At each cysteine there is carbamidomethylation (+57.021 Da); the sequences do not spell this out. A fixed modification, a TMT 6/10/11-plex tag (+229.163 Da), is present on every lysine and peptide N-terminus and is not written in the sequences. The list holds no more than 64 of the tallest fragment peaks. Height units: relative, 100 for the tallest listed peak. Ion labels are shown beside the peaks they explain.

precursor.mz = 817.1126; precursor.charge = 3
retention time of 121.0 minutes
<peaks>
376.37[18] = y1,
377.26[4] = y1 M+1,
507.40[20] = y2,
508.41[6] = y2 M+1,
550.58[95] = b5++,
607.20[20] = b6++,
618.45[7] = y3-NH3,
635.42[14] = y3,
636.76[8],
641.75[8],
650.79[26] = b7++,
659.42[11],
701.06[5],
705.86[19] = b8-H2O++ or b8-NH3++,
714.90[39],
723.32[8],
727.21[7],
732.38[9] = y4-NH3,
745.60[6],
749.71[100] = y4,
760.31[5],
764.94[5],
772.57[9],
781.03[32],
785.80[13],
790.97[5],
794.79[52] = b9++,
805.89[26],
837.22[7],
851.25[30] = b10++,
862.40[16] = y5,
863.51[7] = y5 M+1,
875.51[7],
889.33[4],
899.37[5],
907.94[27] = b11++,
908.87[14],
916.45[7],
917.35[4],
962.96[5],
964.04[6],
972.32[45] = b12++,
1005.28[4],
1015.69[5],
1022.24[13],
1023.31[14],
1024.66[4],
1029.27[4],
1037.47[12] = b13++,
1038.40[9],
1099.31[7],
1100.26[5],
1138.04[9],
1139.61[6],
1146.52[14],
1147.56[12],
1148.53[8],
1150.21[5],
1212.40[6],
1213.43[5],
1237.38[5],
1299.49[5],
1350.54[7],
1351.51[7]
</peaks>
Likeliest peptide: KFSYDLSQCINQMK, probability 0.99
Calculated monoisotopic mass: 2448.3114 Da; Error: +1.9 ppm; Explained intensity: 57%; Protein match: Golgi membrane protein 1 (GOLM1, Q8NBJ4); Observed mass: 2448.316 Da

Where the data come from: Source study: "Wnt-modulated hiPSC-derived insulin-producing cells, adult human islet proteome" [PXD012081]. Sample origin: Homo sapiens. Experimental condition: run type: fraction series; material: hiPSC-derived pancreatic endocrine cells and adult pancreatic islets (mixed in TMT pool); extract: basic pH reversed-phase peptide fraction. Cleavage enzyme: trypsin. Peptides were fragmented with CID and the spectra were recorded on Orbitrap Fusion. Expect fragment mass errors of up to 0.5 m/z.